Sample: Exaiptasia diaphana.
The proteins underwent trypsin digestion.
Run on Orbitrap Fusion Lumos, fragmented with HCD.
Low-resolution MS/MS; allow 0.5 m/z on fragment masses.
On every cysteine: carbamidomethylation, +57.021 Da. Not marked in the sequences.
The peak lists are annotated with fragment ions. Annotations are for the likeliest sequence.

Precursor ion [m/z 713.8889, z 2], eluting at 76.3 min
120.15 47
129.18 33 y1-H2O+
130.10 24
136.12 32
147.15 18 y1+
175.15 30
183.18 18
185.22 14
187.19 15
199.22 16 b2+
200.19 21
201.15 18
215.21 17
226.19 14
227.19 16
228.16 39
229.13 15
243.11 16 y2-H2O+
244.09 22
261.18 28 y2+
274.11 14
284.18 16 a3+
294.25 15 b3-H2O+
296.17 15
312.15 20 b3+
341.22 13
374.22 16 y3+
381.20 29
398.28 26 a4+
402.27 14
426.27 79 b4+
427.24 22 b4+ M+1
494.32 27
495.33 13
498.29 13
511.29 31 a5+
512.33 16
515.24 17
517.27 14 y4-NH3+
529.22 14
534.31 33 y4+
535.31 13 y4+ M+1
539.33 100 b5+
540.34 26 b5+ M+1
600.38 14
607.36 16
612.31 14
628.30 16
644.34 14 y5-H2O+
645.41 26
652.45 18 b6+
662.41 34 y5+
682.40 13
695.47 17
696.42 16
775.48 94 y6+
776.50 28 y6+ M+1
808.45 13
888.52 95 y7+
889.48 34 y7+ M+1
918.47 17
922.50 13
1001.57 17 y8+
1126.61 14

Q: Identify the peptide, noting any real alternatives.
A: [Gln->pyro-Glu]-QSLNIILQCLNK (confident, 99%)